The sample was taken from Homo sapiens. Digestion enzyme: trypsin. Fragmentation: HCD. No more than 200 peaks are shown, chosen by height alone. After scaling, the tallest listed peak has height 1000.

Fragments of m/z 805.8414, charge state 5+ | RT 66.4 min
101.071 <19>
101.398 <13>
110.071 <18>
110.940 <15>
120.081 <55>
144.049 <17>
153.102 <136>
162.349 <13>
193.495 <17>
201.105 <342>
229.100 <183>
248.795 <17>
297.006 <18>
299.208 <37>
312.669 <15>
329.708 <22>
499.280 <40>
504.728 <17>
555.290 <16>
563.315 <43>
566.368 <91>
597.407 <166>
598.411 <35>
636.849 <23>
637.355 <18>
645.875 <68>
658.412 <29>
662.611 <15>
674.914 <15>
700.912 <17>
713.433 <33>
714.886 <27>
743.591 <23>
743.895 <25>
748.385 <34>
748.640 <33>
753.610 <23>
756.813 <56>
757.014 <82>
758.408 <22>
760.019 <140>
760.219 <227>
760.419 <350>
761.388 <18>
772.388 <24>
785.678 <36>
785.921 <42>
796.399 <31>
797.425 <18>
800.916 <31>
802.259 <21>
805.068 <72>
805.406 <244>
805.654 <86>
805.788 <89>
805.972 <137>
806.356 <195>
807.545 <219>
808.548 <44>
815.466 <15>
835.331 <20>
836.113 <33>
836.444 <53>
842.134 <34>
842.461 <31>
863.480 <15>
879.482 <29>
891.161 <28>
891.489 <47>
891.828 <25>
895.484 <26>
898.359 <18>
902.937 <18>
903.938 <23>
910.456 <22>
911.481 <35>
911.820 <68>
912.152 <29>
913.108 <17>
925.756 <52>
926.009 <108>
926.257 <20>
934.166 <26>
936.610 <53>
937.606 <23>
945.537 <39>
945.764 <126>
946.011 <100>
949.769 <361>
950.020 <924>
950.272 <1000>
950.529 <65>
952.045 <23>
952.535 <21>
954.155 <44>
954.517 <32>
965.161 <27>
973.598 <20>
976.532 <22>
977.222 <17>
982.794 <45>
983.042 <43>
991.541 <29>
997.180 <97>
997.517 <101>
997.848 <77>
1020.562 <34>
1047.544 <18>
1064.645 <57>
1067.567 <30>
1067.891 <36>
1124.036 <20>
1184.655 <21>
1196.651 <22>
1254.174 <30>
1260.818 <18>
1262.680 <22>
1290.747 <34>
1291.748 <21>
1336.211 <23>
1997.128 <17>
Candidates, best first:
1. PMPPRPPLPNQQFGVSLQHLQEKNPEQEPIPIVLR with an M+1 precursor: more likely than not
Annotation: [(597.41, "y5+"), (299.21, "y5++"), (807.55, "y7+"), (1064.65, "y9+"), (1290.75, "y11+"), (645.88, "y11++"), (895.48, "y15++"), (952.05, "y16++"), (1020.56, "y17++"), (1184.66, "y20++"), (1262.68, "y22++"), (842.13, "y22+++"), (1336.21, "y23++"), (891.16, "y23+++"), (976.53, "y25+++"), (760.02, "y33^5"), (229.10, "b2+"), (1254.17, "y22-NH3++"), (201.11, "a2+"), (101.07, "imm. Q"), (110.07, "imm. H"), (120.08, "imm. F"), (598.41, "y5+ isotope"), (760.22, "y33^5 isotope"), (760.42, "y33^5 2nd isotope"), (808.55, "y7+ isotope"), (891.49, "y23+++ isotope"), (891.83, "y23+++ 2nd isotope"), (1291.75, "y11+ isotope")]